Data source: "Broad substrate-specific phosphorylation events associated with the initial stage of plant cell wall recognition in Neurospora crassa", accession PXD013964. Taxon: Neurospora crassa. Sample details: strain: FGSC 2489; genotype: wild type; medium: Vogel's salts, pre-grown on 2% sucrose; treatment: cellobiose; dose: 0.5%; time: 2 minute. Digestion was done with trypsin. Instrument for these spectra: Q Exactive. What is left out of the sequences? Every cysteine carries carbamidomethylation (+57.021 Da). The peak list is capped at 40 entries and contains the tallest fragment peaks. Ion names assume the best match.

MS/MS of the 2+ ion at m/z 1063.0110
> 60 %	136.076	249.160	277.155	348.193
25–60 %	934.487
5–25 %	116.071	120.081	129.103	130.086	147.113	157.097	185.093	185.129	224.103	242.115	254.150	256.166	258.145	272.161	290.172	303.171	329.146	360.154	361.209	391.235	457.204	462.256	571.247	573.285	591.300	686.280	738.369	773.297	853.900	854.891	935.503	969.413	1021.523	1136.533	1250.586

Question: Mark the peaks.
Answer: 249.160 = a2, 277.155 = b2, 348.193 = b3, 136.076 = imm(Y), 934.487 = y8, 462.256 = y4, 738.369 = y6, 591.300 = y5, 1021.523 = y9, 361.209 = y3, 129.103 = y1-H2O, 120.081 = imm(F), 147.113 = y1, 290.172 = y2, 185.093 = PS internal, 1250.586 = y11, 157.097 = PS-CO internal, 853.900 = y16(2+), 242.115 = PSG internal, 272.161 = y2-H2O, 130.086 = y1-NH3, 360.154 = SGSQ internal, 256.166 = IAA internal, 185.129 = IA internal, 571.247 = PSGSQN internal, 329.146 = PSGS internal, 224.103 = PSG-H2O internal, 573.285 = y5-H2O, 457.204 = PSGSQ internal

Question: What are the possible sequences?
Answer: YIAAPSGSQNDSPVFETAE(+14.02)K (good)

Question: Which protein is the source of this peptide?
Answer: Bifunctional purine biosynthesis protein (ad-5, Q7SDI1), residues 560 to 579.

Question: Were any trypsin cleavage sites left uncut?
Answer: Missed sites: 0.